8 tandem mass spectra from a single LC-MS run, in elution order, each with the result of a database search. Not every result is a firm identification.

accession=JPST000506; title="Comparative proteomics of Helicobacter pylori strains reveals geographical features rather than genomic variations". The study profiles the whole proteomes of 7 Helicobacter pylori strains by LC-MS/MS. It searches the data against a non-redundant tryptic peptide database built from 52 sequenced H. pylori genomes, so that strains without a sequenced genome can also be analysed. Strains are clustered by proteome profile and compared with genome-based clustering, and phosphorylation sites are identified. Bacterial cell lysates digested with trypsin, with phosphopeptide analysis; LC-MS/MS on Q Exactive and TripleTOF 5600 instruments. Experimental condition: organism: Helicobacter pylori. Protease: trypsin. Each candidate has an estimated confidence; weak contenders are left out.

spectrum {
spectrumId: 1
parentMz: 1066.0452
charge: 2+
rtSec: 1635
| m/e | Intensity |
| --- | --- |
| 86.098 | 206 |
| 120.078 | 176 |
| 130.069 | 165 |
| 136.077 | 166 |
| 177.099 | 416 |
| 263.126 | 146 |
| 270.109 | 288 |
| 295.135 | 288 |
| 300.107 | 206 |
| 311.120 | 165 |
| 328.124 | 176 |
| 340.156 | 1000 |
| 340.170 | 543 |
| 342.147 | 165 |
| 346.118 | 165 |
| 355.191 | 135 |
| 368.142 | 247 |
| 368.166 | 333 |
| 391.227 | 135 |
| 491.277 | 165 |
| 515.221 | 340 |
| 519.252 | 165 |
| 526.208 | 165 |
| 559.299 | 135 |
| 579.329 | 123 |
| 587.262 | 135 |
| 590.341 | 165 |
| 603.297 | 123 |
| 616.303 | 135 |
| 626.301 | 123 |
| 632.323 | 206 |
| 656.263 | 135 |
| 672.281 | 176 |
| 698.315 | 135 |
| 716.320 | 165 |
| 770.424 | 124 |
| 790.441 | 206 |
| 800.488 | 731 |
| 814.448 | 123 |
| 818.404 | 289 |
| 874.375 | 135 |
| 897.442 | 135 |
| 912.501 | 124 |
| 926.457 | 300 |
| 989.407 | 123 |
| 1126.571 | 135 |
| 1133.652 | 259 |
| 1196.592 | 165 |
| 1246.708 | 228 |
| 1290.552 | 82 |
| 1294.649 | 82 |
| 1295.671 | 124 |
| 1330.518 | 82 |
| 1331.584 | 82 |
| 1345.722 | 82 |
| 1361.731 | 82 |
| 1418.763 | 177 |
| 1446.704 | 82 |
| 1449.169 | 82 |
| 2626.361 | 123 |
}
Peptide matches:
#1 [Carbamidomethyl]-FYFTPGDLGFEPIVTSVGK, long shot
Explained peaks:
y8 800.488
a2 340.170
a1 177.099
b3 515.221
b2 368.166
int PGD 270.109
y12 1246.708
imm. L/I 86.098
y14 1418.763
imm. F 120.078
imm. Y 136.077
y5 491.277
y6 590.341
y9-NH3 912.501
b11 1331.584
y13 1361.731

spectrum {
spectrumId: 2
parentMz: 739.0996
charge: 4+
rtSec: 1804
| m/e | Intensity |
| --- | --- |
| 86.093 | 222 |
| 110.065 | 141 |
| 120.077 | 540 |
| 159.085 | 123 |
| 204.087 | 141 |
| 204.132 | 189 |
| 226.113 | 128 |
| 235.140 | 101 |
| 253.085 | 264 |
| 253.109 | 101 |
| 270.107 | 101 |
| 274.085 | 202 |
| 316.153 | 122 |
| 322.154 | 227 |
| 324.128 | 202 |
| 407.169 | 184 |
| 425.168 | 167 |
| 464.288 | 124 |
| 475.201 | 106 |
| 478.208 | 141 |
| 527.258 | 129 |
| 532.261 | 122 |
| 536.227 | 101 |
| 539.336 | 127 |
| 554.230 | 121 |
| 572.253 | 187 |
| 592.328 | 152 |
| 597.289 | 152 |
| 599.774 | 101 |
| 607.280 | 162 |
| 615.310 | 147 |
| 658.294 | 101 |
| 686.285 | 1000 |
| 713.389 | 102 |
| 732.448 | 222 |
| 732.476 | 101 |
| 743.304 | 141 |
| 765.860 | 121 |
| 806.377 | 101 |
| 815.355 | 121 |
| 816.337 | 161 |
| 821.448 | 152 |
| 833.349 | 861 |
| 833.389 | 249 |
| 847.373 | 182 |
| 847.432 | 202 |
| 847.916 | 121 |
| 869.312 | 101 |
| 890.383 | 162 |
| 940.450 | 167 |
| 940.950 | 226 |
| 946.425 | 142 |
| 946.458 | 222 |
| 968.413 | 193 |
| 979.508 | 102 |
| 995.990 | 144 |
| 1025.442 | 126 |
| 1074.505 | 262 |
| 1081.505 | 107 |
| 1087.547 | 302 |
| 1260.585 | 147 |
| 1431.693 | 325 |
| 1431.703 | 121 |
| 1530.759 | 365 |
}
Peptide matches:
#1 DHATFNFLQWYVSEQHEEEVLFK[Carbamidomethyl], likely
Explained peaks:
b6 686.285
b7 833.349
y12 1530.759
y11 1431.693
y8 1087.547
b9 1074.505
y14++ isotope 940.950
b8 946.458
b3 324.128
y1 204.132
b5 572.253
b4-H2O 407.169
y14++ 940.450
b7-NH3 816.337
y6 821.448
b10 1260.585
int QWY 478.208
b4-H2O++ 204.087
y3 464.288
int VSE 316.153
b5-H2O 554.230
y12++ 765.860
b7-H2O 815.355
a6 658.294

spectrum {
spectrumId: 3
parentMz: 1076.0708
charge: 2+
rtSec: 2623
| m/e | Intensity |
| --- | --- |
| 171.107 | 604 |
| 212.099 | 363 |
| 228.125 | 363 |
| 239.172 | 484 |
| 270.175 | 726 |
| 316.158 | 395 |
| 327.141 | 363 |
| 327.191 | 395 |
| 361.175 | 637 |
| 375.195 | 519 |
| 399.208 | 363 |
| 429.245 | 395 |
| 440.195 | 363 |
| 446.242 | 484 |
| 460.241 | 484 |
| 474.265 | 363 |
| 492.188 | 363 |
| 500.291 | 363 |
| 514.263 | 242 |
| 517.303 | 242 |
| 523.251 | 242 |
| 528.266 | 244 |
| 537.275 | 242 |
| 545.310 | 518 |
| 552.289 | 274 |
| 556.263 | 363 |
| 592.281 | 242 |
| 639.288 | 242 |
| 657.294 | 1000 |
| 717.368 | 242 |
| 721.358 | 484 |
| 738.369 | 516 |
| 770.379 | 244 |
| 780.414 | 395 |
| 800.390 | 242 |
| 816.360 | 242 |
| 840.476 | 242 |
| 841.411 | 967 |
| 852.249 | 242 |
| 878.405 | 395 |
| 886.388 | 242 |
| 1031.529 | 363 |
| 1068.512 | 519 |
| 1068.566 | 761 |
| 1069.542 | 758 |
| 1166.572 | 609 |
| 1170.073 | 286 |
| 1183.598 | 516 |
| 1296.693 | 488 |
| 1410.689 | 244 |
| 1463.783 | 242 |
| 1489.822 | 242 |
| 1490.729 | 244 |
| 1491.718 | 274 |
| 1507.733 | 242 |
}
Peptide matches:
#1 VAVFNLPN[Deamidated]LNNLAITSYMR, long shot
#2 VAVFNLPNLN[Deamidated]NLAITSYMR, long shot
#3 VAVFNLPNLNN[Deamidated]LAITSYMR, long shot
The fragments leave the site open.
Source protein: Cytotoxin associated protein A (cagA, Q14U67)
Explained peaks under the best match:
y5 657.294
y7 841.411
y9 1068.566
b3 270.175
int VFNL 474.265
y4 556.263
y6 770.379
y12 1410.689
y13-NH3 1490.729
b5-NH3 514.263
y5-H2O 639.288
y13 1507.733

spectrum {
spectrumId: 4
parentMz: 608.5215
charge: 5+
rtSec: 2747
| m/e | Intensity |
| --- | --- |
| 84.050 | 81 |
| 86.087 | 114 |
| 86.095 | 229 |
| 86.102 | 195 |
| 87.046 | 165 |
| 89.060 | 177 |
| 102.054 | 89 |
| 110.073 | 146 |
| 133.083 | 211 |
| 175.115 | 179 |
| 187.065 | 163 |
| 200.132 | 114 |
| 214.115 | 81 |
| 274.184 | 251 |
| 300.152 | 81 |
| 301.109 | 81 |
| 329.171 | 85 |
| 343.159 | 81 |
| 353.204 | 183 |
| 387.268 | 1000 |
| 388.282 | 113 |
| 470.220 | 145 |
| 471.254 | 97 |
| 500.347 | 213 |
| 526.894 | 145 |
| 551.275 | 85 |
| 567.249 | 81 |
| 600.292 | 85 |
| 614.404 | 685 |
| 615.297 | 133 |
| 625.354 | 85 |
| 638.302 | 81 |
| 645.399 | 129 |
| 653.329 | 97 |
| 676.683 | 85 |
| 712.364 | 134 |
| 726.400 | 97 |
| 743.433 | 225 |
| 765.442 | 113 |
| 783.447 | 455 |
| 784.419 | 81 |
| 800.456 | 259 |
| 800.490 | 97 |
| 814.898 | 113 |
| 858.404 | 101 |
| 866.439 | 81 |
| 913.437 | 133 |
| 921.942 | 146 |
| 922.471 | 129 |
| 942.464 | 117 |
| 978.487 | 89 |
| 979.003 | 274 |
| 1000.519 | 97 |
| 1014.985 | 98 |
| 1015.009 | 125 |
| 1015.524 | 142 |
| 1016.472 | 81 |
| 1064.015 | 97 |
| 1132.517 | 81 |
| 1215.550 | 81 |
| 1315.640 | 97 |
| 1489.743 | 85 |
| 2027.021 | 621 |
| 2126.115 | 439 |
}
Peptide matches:
#1 [Carbamidomethyl]-SPLDNKPFEEYLHSQIAVIGENILVR, toss-up
Explained peaks:
y3 387.268
y5 614.404
b17 2027.021
y7-NH3 783.447
y7 800.456
y2 274.184
imm. L/I 86.095
y6 743.433
y4 500.347
y1 175.115
imm. H 110.073
b15++ 921.942
b4 470.220
b6 712.364
b15-NH3++ 913.437
b24+++ 922.471
y6-NH3 726.400
int LDNK 471.254
imm. E 102.054
b16++ 978.487
int IGE 300.152
int LDN 343.159
a2 214.115
b5-NH3 567.249

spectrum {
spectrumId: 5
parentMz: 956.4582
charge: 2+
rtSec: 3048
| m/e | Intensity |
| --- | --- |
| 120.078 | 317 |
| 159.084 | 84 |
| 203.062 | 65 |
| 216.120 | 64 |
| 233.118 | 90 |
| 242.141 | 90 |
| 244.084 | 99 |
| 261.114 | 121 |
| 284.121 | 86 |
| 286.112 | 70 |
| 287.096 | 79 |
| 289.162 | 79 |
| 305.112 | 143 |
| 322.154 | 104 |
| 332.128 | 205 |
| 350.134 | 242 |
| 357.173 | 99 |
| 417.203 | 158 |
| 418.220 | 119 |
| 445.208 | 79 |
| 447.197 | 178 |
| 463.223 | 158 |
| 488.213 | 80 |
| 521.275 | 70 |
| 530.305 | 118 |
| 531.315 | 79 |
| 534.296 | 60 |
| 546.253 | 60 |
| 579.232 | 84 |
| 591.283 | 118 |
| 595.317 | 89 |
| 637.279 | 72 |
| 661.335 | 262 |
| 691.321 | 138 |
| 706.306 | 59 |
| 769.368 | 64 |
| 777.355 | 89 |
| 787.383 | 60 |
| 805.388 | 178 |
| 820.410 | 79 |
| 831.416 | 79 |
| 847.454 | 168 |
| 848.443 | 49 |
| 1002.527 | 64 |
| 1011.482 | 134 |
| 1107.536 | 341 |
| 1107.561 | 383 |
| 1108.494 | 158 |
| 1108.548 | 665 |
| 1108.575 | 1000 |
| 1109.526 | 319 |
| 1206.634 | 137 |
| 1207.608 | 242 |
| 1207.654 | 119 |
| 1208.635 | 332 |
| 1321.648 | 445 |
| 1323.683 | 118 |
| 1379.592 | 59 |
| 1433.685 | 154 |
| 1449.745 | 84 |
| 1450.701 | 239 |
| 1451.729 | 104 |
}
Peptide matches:
#1 N[Deamidated]SFLQDVPYWMLQNR, near certain
PTMs: deamidation on N1
Intensity explained: 26%
Explained peaks:
y10 1321.648
y8 1107.536
imm. F 120.078
y5 661.335
b3 350.134
b3-H2O 332.128
b7 805.388
b4 463.223
y4 530.305
b5 591.283
y2 289.162
b4-H2O 445.208
b6 706.306

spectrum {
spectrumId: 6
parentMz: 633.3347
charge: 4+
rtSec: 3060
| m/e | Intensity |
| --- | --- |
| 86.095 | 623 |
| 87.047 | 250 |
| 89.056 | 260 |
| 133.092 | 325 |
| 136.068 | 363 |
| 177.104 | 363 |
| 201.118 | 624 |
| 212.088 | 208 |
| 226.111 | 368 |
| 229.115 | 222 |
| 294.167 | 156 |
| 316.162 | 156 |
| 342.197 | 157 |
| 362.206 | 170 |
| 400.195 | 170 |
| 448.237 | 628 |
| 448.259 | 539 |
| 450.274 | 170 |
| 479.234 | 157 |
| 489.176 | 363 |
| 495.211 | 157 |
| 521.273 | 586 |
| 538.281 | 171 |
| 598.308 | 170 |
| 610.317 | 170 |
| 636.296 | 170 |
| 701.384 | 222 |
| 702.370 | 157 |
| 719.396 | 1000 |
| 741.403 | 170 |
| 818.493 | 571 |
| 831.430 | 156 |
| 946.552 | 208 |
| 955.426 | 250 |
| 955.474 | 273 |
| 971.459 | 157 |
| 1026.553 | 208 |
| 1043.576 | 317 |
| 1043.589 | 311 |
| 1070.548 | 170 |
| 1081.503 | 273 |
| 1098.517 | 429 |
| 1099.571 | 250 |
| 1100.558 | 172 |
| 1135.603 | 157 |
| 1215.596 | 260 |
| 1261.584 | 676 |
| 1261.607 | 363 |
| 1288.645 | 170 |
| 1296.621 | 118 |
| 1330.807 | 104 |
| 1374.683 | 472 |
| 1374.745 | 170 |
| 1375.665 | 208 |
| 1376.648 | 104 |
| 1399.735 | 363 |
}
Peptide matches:
#1 NWMIH[Carbamidomethyl]PYVYLIPQVGTLPGFK, long shot
#2 [Carbamidomethyl]-NWMIHPYVYLIPQVGTLPGFK, long shot
#3 NWM[Carbamidomethyl]IHPYVYLIPQVGTLPGFK, long shot
The fragments leave the site open.
Explained peaks under the best match:
y7 719.396
b9 1261.584
imm. L/I 86.095
y8 818.493
y4 448.259
b10 1374.683
b8 1098.517
y10 1043.589
b8-NH3 1081.503
y7-H2O 701.384
y9 946.552
y10-NH3 1026.553
y7-NH3 702.370

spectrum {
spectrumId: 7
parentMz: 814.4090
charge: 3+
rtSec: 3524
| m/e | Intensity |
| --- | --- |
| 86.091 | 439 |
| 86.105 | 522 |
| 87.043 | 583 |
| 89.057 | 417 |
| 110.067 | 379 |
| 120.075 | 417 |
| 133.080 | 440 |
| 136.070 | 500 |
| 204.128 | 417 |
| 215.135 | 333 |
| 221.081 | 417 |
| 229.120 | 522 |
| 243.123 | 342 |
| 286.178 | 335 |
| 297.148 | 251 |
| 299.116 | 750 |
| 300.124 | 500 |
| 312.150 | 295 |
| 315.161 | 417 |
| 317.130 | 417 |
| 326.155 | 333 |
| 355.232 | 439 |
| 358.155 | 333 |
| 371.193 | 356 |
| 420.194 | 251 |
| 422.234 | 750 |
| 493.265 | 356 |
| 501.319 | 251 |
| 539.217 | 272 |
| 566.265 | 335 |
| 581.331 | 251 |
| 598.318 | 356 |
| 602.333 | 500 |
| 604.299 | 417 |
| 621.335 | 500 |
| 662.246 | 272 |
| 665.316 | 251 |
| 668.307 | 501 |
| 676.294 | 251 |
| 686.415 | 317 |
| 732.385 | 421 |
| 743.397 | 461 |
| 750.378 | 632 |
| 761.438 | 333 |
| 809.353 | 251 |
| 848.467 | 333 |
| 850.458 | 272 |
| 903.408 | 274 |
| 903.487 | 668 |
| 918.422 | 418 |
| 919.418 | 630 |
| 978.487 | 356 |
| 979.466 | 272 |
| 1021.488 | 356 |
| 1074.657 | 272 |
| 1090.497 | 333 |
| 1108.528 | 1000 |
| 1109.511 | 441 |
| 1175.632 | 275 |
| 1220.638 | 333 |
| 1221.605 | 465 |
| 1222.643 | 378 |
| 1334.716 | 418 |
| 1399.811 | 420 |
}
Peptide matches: no confident match

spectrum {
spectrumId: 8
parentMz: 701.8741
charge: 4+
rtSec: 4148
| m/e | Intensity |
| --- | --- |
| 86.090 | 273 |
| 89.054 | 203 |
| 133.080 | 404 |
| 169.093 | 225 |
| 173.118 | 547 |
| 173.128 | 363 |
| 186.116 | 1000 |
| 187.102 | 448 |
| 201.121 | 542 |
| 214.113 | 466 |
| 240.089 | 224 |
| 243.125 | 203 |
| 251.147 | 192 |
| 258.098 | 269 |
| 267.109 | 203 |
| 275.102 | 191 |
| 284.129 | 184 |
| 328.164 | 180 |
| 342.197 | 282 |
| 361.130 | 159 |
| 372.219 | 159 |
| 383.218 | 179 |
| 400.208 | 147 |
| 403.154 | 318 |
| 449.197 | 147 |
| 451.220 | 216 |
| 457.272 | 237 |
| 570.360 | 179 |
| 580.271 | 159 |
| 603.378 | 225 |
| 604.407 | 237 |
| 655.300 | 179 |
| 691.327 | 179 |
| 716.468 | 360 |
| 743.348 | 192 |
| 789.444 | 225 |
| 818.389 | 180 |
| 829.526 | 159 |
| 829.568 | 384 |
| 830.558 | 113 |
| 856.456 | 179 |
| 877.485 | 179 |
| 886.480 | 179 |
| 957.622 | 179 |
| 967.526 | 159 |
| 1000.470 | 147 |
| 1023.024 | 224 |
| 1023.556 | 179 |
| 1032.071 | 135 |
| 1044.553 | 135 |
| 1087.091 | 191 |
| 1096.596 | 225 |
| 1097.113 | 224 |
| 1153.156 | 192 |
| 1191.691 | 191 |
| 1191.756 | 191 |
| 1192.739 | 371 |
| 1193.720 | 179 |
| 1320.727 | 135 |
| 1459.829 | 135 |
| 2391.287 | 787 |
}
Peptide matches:
#1 NVSLSIEQYEAIHEAYQILSK[Carbamidomethyl]ALK, long shot
#2 NVSLSIEQYEAIHEAYQILSKALK[Carbamidomethyl], long shot
The fragments leave the site open.
Explained peaks under the best match:
y20 2391.287
y6 716.468
y5 603.378
y17-NH3++ 1023.024
y10 1191.691
b3-NH3 284.129
y15-NH3++ 877.485
y8 957.622
y16++ 967.526
y11 1320.727